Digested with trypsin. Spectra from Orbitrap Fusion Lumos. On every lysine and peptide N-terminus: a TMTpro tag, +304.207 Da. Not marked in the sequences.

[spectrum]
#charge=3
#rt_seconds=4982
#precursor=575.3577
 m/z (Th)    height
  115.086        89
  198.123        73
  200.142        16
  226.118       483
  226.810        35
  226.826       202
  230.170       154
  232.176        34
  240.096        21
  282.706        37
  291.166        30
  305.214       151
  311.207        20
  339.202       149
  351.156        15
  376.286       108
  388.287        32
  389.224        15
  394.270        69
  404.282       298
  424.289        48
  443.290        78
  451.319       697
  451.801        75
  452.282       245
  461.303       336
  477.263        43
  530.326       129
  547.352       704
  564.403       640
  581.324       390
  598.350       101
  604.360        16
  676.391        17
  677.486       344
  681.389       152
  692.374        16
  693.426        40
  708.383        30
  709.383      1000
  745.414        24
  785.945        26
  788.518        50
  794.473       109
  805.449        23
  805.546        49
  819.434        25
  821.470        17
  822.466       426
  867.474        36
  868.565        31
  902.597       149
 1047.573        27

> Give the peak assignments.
[(451.319, "y1 +K"), (564.403, "y2 +L"), (282.706, "y2++"), (677.486, "y3 +I"), (805.546, "y4 +Q"), (902.597, "y5 +P"), (451.801, "y5++"), (452.282, "b1 +F"), (581.324, "b2 +E"), (709.383, "b3 +Q"), (822.466, "b4 +I"), (1047.573, "b6 +PQ"), (788.518, "y4-NH3"), (443.290, "y5-NH3++"), (424.289, "a1"), (681.389, "a3"), (794.473, "a4"), (198.123, "internal-PQ-CO"), (226.118, "internal-PQ"), (339.202, "internal-QIP"), (305.214, "intact tag")]

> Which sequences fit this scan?
* FEQIPQILK - 99%

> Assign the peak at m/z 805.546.
Ion: y4. m/z: 805.546. Corresponds to the last 4 residues (QILK), charge 1+.